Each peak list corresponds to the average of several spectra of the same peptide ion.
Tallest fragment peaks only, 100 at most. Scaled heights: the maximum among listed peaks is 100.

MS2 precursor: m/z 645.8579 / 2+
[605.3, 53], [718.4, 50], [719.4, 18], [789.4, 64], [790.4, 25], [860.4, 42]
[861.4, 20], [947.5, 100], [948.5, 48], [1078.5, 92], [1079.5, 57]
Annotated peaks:
605.3,y5
718.4,y6
789.4,y7
860.4,y8
947.5,y9
1078.5,y10
719.4,y6 isotope
790.4,y7 isotope
861.4,y8 isotope
948.5,y9 isotope
1079.5,y10 isotope
Peptide: VLMSAALSTELR - almost certain, 99%
Mods: none | Theoretical neutral mass: 1289.7013 Da | Explained intensity: 100%

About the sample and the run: Sample: Zea mays. Frag. method: HCD. The fragment scans are low resolution (about ±0.5 m/z).